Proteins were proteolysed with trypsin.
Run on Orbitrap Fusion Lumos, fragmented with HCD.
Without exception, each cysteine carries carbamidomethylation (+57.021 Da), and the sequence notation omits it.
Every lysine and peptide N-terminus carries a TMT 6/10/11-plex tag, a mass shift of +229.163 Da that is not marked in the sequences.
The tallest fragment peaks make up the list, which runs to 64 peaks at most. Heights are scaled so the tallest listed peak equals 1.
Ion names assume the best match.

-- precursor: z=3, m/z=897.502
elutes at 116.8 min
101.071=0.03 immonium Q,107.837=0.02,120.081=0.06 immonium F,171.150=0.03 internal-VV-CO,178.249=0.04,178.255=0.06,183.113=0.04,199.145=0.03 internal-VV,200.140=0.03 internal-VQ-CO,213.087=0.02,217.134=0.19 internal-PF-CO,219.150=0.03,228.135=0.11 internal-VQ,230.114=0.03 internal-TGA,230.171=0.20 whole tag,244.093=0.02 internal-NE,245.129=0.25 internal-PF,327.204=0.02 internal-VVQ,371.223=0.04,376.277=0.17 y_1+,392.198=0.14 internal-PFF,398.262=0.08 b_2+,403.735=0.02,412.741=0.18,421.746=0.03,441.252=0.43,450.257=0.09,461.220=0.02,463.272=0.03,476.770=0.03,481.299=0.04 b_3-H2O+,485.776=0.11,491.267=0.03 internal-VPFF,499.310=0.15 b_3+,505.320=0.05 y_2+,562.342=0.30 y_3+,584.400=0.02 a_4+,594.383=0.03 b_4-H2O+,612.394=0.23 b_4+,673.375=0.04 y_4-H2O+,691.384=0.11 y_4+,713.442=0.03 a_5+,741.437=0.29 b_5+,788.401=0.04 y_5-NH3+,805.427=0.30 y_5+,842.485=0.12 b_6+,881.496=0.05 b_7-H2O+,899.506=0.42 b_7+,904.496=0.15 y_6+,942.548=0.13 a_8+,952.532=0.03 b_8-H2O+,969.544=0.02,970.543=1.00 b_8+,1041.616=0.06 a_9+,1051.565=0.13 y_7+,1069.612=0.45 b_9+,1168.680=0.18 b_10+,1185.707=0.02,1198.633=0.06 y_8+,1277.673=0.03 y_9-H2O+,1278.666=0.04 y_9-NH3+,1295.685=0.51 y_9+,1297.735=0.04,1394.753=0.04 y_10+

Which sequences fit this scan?
PATLETGAVVQVPFFVNEGEK
Match confidence: 0.99